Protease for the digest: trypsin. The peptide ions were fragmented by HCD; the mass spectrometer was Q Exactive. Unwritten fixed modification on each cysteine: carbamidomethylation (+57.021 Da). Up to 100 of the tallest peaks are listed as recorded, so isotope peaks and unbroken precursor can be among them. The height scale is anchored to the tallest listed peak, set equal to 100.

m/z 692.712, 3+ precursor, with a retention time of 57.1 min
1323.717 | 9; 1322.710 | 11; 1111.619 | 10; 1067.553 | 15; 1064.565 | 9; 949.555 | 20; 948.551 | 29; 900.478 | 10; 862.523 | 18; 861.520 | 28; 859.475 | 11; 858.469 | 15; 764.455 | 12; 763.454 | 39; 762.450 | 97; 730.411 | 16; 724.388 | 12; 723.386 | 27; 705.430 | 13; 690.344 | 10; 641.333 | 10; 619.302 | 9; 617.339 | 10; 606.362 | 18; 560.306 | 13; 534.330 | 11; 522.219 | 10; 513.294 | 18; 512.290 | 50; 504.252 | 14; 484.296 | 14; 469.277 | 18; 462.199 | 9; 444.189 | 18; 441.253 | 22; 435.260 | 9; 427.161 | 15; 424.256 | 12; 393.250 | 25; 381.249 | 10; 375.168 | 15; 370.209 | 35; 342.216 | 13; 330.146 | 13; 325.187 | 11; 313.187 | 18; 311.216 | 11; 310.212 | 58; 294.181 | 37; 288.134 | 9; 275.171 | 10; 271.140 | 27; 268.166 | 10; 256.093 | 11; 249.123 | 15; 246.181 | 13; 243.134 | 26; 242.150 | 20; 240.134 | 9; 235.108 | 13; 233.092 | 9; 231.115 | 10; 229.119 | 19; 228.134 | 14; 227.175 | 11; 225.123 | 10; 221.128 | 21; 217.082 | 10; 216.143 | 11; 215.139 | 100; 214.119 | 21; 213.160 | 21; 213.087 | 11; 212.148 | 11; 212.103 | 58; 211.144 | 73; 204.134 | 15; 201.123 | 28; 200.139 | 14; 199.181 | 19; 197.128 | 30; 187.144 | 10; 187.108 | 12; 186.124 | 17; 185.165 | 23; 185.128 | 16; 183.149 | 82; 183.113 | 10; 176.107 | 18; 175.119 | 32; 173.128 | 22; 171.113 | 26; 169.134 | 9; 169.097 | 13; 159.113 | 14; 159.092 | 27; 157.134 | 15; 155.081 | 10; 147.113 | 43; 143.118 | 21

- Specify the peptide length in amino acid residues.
  Its length is 19 residues.

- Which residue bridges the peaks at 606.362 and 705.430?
  The distance between the peaks is 99.068, which fits the residue mass of valine (V), 99.068.

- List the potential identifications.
  EIPIVMAPNYSVGVNVVFK (prob. 0.99)

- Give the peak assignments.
    147.11 y1
  197.13 y3++
  215.14 a2
  216.14 a2 isotope
  225.12 b2-H2O
  243.13 b2
  271.14 int GVN
  294.18 y2
  310.21 int PIV
  311.22 int PIV isotope
  313.19 int VNV
  370.21 int VGVN
  375.17 int PNY
  393.25 y3
  435.26 b4-H2O
  441.25 int PIVM
  462.20 int PNYS
  512.29 int PIVMA
  513.29 int PIVMA isotope
  534.33 b5-H2O
  606.36 y5
  705.43 y6
  762.45 y7
  763.45 y7 isotope
  764.46 y7 2nd isotope
  861.52 y8
  862.52 y8 isotope
  948.55 y9
  949.56 y9 isotope
  1111.62 y10
  1322.71 y12
  1323.72 y12 isotope
Likely also present: VLLEEYNLEIGAGLGDLAGK (3+), giving y2 204.13, b2 213.16, y3 275.17, y6 560.31, y8 730.41, y10 858.47